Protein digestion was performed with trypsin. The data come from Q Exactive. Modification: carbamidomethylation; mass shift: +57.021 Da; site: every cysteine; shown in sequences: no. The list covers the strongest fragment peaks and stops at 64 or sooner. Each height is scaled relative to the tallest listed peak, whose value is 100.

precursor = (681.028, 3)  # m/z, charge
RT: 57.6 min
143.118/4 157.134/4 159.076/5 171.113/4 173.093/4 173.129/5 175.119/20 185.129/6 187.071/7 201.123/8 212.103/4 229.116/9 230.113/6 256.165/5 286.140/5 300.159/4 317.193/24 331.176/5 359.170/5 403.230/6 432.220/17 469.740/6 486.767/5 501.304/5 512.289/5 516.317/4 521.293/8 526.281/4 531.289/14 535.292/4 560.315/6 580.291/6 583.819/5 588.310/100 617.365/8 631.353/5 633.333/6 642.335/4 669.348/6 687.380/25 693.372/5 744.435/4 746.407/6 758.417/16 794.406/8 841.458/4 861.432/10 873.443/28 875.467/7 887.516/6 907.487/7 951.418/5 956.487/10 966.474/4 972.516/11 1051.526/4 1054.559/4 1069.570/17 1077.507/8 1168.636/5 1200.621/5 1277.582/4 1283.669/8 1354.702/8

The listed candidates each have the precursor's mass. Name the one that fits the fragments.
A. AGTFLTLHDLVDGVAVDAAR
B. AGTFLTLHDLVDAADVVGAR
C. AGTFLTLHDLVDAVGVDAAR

C (AGTFLTLHDLVDAVGVDAAR).

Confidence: 0.99
Assignments: internal-AV-CO = 143.118; internal-GT = 159.076; internal-AV = 171.113; y1 = 175.119; internal-DA = 187.071; internal-DL-CO = 201.123; b3-H2O = 212.103; internal-DL = 229.116; b3 = 230.113; internal-VGV = 256.165; internal-VDA = 286.140; y3 = 317.193; b4-H2O = 359.170; y4 = 432.220; b9-H2O++ = 469.740; b10-H2O++ = 526.281; y5 = 531.289; b10++ = 535.292; y6 = 588.310; b12-H2O++ = 633.333; b12++ = 642.335; y13++ = 669.348; y7 = 687.380; y8 = 758.417; b8 = 841.458; y9 = 873.443; b9 = 956.487; y10 = 972.516; b10 = 1069.570; b11 = 1168.636; y12 = 1200.621; b12 = 1283.669; b13 = 1354.702